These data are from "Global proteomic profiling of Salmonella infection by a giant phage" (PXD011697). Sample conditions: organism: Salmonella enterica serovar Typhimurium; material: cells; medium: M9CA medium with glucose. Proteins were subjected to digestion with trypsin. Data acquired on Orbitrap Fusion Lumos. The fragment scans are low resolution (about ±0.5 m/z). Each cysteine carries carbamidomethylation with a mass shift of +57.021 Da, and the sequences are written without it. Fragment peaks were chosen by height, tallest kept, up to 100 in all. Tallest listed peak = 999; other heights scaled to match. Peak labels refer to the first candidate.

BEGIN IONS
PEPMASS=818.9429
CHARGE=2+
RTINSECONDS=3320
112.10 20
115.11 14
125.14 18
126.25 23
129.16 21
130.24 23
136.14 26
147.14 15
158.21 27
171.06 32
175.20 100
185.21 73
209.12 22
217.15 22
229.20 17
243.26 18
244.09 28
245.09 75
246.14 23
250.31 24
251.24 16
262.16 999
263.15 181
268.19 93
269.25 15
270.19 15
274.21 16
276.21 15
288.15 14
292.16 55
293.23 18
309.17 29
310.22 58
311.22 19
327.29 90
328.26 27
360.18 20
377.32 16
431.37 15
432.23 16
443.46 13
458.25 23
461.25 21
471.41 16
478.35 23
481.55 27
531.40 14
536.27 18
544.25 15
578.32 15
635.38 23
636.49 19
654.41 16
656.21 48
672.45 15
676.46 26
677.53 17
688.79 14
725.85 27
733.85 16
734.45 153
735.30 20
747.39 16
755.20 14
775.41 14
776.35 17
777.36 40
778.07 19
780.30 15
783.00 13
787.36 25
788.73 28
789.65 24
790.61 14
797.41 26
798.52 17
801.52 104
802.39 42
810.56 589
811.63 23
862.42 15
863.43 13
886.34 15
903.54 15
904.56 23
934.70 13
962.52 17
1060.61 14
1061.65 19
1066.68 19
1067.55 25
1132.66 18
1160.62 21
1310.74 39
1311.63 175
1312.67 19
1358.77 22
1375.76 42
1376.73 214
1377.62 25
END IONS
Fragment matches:
  175.20 y1 +R
  262.16 y2 +S
  478.35 y4 +TD
  676.46 y6 +VV
  1310.74 y11
  171.06 b1 +(ac)-K
  327.29 b2 +R
  734.45 b5 +PFY
  1375.76 b11
  158.21 y1-NH3
  244.09 y2-H2O
  245.09 y2-NH3
  461.25 y4-NH3
  309.17 b2-H2O
  310.22 b2-NH3
  1358.77 b11-NH3
  136.14 imm Y
  735.30 b5+i
Proposed peptide: (ac)-KRPFYQVVVTDSR
Estimated confidence: 0.85
Other contenders: none
Chemical formula: C74H117N21O21; Mass error: -1.2 ppm; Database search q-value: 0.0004